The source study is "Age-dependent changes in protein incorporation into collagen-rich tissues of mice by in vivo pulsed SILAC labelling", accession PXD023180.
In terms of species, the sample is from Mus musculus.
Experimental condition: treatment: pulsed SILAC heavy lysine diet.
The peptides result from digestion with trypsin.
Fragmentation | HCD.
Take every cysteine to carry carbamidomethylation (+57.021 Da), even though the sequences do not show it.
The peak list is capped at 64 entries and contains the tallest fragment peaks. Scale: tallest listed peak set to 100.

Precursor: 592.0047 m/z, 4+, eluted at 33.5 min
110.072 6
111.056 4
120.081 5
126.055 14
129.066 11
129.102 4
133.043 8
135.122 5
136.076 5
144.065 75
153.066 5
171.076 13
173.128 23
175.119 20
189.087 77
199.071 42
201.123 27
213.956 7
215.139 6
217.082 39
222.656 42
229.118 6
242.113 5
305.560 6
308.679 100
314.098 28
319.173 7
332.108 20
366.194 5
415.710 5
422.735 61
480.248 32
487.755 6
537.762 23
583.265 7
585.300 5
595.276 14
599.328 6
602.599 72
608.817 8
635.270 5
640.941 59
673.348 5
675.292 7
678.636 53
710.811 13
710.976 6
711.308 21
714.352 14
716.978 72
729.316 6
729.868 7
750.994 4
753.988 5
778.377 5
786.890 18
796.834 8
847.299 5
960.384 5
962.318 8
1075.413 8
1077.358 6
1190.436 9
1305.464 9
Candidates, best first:
1) DTDLDGRGDACDDDIDGDRIR (prob. 0.99)
Molecular formula: C90H145N31O42S
Matched intensity: 72%
Backbone bonds with an ion: 15 of 20
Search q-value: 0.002
Observed mass: 2363.990 Da
Order not fixed by the main ion series: D1-T2, G6-R7, G8-D9, G17-D18, R19-I20
Ions assigned:
308.679 → y5(2+)
189.087 → a2
602.599 → y16(3+)
716.978 → y19(3+)
422.735 → y7(2+)
640.941 → y17(3+)
678.636 → y18(3+)
199.071 → b2-H2O
222.656 → y3(2+)
217.082 → b2
480.248 → y8(2+)
314.098 → b3-H2O
201.123 → internal DL-CO
537.762 → y9(2+)
711.308 → y12(2+)+i
175.119 → y1
332.108 → b3
714.352 → y6-NH3
595.276 → y10(2+)
710.811 → y12(2+)
796.834 → y14(2+)
133.043 → imm(C(cam))
675.292 → y11(2+)
229.118 → internal DL
599.328 → y5-NH3
366.194 → y6(2+)